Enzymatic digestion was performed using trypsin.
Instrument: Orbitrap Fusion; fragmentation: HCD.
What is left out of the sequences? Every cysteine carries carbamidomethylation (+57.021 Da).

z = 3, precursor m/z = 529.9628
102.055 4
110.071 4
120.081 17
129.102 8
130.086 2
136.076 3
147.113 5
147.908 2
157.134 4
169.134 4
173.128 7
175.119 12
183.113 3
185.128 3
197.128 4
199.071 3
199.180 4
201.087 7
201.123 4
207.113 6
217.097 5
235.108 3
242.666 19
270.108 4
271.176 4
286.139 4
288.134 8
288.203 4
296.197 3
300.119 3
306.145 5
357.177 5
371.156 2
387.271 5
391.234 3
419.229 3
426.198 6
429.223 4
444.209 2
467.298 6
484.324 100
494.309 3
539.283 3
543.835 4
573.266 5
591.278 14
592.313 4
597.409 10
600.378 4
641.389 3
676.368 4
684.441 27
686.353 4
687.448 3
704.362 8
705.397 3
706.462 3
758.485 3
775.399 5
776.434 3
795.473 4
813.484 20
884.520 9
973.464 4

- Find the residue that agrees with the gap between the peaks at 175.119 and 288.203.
  Spacing 113.084 -> leucine or isoleucine (L/I), residue mass 113.084.

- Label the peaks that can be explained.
  175.119 [y1+], 288.203 [y2+], 387.271 [y3+], 484.324 [y4+], 242.666 [y4++], 597.409 [y5+], 684.441 [y6+], 813.484 [y7+], 884.520 [y8+], 235.108 [b2+], 306.145 [b3+], 419.229 [b4+], 591.278 [b6+], 704.362 [b7+], 775.399 [b8+], 271.176 [y2-NH3+], 467.298 [y4-NH3+], 795.473 [y7-H2O+], 217.097 [b2-H2O+], 288.134 [b3-H2O+], 573.266 [b6-H2O+], 686.353 [b7-H2O+], 973.464 [b10-H2O+], 207.113 [a2+], 391.234 [a4+], 676.368 [a7+], 157.134 [internal-AL-CO], 169.134 [internal-PV-CO], 173.128 [internal-SL-CO], 183.113 [internal-SL-H2O], 185.128 [internal-AL], 197.128 [internal-PV], 201.087 [internal-AE], 201.123 [internal-SL], 286.139 [internal-LGD], 357.177 [internal-ALGD], 102.055 [E immonium], 120.081 [F immonium]

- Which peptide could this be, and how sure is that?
  FSALGDIAESLPVLR
Probability: 99%

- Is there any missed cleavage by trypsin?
  Zero.